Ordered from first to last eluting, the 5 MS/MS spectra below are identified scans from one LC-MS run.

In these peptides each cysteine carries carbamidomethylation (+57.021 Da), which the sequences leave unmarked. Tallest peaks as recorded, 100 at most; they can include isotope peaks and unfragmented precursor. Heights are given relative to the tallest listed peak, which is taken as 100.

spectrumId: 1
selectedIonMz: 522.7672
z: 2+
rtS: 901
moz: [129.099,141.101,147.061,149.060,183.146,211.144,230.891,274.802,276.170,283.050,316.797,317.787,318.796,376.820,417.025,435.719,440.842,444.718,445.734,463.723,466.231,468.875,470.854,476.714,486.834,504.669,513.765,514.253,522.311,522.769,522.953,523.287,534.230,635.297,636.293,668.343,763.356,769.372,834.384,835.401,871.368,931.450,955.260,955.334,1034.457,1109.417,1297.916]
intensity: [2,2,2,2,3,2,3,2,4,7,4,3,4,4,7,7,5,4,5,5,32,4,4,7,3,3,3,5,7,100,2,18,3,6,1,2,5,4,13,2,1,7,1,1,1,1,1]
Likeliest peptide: LPAQTEETR (confidence 0.99)
Modified residues: none
Chemical formula: C43H73N13O17
Share of listed intensity explained: 60%
Bonds covered: 5 of 8
Neutral mass: 1043.520 Da
Order not fixed by the main ion series: T5-E7, T8-R9
Fragment ions: 183.146 is a2+, 211.144 is b2+, 276.170 is y2+, 466.231 is y8++, 513.765 is prec-H2O++, 514.253 is prec-NH3++, 522.769 is prec++, 635.297 is y5+, 763.356 is y6+, 769.372 is b7+, 834.384 is y7+, 931.450 is y8+

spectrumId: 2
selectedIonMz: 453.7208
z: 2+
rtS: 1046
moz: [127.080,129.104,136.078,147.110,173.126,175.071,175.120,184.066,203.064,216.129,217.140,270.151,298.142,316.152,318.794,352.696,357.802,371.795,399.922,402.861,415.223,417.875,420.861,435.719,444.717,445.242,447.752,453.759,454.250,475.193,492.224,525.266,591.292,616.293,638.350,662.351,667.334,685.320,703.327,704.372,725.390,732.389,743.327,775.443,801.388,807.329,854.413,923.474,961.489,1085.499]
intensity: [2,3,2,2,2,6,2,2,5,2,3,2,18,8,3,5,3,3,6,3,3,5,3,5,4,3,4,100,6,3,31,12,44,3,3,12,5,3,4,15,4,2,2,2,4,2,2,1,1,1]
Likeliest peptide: DSLVNCAK (confidence 0.95)
Modified residues: only the fixed ones
Chemical formula: C36H63N11O14S
Share of listed intensity explained: 40%
Bonds covered: 4 of 7
Neutral mass: 905.427 Da
Order not fixed by the main ion series: D1-S2, N5-A7
Fragment ions: 129.104 is y1-H2O+, 147.110 is y1+, 175.071 is a2+, 203.064 is b2+, 298.142 is b3-H2O+, 316.152 is b3+, 352.696 is y6++, 415.223 is b4+, 444.717 is prec-H2O++, 475.193 is y4-NH3+, 492.224 is y4+, 591.292 is y5+, 704.372 is y6+

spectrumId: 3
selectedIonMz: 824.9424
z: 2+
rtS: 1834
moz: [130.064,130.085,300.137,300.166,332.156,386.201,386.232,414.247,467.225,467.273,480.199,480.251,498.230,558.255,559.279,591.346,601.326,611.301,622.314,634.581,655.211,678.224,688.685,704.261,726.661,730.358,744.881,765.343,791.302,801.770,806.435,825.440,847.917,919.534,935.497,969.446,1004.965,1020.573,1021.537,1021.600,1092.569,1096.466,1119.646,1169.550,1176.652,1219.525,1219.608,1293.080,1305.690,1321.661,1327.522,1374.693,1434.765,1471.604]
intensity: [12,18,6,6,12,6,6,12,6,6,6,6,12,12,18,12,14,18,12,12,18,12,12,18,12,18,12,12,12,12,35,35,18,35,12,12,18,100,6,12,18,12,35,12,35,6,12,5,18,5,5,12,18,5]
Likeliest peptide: ITEEGVTISQPYALK (confidence 0.99)
Modified residues: none
Chemical formula: C74H121N17O25
Share of listed intensity explained: 43%
Bonds covered: 8 of 14
Neutral mass: 1647.870 Da
Order not fixed by the main ion series: I1-T2, S9-Q10, P11-K15
Fragment ions: 130.085 is y1-NH3+, 332.156 is internal-PYA, 591.346 is y5+, 611.301 is b6-H2O+, 730.358 is b7+, 806.435 is y7+, 919.534 is y8+, 1020.573 is y9+, 1119.646 is y10+, 1176.652 is y11+, 1305.690 is y12+, 1434.765 is y13+

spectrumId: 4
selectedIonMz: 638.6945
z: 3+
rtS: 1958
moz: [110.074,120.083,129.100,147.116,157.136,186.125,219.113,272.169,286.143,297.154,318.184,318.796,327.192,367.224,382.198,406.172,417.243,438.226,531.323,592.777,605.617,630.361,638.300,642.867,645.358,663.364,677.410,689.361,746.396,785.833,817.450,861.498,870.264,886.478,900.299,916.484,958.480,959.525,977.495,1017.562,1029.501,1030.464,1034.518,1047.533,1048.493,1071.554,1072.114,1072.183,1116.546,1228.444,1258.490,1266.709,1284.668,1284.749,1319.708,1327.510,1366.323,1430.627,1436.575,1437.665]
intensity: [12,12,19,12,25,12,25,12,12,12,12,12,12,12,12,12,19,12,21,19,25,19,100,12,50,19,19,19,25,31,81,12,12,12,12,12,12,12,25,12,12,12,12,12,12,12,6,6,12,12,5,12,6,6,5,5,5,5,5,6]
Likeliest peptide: FAVAVAAPVATVATPSTAAAK (confidence 0.90)
Modified residues: none
Chemical formula: C87H144N22O26
Share of listed intensity explained: 30%
Bonds covered: 8 of 20
Neutral mass: 1913.062 Da
Order not fixed by the main ion series: F1-A2, A4-A7, P8-A10, T11-V12, P15-A20
Fragment ions: 120.083 is immonium F, 147.116 is y1+, 219.113 is b2+, 286.143 is internal-TPS, 318.184 is b3+, 630.361 is b7+, 642.867 is y14++, 645.358 is y7+, 746.396 is y8+, 817.450 is y9+, 1017.562 is y11+, 1071.554 is y12-NH3+, 1266.709 is y14-H2O+

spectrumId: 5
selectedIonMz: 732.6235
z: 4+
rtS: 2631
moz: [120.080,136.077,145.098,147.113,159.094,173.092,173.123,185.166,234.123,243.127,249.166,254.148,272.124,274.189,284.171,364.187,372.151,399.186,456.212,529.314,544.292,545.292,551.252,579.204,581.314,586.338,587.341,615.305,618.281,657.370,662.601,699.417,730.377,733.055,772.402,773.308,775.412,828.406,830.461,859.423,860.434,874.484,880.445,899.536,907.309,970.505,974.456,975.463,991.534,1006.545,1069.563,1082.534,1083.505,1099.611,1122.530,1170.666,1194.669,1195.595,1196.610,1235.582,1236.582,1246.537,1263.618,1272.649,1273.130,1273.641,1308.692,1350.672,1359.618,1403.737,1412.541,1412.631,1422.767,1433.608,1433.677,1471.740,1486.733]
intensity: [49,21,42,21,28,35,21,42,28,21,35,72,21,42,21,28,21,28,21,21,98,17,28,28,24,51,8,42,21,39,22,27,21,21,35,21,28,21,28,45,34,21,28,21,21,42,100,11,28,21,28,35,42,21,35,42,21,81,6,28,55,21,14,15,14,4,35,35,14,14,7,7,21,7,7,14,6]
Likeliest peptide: ATVLDSTLNIVHSDIINFDSDLPHYK (confidence 0.90)
Modified residues: none
Chemical formula: C131H203N33O43
Share of listed intensity explained: 32%
Bonds covered: 8 of 25
Neutral mass: 2926.465 Da
Order not fixed by the main ion series: A1-T2, V3-I16, N17-F18, P23-Y25
Fragment ions: 120.080 is immonium F, 136.077 is immonium Y, 145.098 is a2+, 147.113 is y1+, 173.092 is b2+, 254.148 is b3-H2O+, 544.292 is y4+, 545.292 is y4+ iso1, 618.281 is y10++, 657.370 is y5+, 772.402 is y6+, 859.423 is y7+, 860.434 is y7+ iso1, 974.456 is y8+, 975.463 is y8+ iso1, 1069.563 is b20-H2O++, 1235.582 is y10+, 1263.618 is y22-NH3++

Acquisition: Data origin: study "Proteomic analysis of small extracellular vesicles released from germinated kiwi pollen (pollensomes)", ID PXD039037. The sample under study is from Actinidia chinensis. EVs pelleted by ultracentrifugation (100000 g) from germination medium, lysed in RIPA, S-trap trypsin digestion, RP-HPLC (C18 microflow) on TripleTOF 6600+, data-dependent acquisition (Top 30). Conditions of this sample: material: extracellular vesicles from pollen; treatment: germinated pollen; medium: germination medium (10% sucrose, boric acid, calcium nitrate). The digest was prepared with trypsin. Note that the instrument was TripleTOF 6600.